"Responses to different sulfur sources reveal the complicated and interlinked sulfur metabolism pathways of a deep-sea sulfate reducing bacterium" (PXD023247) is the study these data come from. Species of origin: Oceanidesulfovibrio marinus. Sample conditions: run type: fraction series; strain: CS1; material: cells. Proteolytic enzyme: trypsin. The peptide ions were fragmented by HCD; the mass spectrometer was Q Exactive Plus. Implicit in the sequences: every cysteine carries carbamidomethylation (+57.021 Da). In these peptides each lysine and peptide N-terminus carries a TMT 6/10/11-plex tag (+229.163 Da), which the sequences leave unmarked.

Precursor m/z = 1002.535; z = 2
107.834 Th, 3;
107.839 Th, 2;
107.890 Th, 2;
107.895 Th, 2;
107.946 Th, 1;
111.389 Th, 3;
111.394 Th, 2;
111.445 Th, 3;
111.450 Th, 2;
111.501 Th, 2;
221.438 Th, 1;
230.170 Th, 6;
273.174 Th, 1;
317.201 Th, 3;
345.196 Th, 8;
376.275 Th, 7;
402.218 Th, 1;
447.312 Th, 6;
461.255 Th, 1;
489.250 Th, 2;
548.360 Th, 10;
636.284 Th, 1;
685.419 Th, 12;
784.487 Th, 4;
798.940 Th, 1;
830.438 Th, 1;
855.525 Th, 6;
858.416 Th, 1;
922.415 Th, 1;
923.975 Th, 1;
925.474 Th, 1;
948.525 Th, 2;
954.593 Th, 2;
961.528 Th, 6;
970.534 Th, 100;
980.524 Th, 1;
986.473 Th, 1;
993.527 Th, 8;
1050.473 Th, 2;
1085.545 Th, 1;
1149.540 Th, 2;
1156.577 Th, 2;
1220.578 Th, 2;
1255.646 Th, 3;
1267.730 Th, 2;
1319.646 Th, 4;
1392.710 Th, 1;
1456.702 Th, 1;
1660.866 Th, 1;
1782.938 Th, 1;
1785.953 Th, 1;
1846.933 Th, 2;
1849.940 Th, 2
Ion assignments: 230.170 intact tag, 317.201 a1, 345.196 b1, 376.275 y1, 402.218 b2, 447.312 y2, 461.255 a3, 489.250 b3, 548.360 y3, 636.284 b4, 685.419 y4, 784.487 y5, 830.438 y14++, 855.525 y6, 858.416 b7-CH4SO, 922.415 b7, 954.593 y7, 970.534 prec-CH4SO++, 986.473 b8-CH4SO, 993.527 prec-H2O++, 1050.473 b8, 1085.545 b9-CH4SO, 1149.540 b9, 1156.577 b10-CH4SO, 1220.578 b10, 1255.646 b11-CH4SO, 1267.730 y10, 1319.646 b11, 1392.710 b12-CH4SO, 1456.702 b12
Putative IDs:
- DGSM(+15.99)TGQQVAVHTAK - 0.99
Share of listed intensity explained: 83%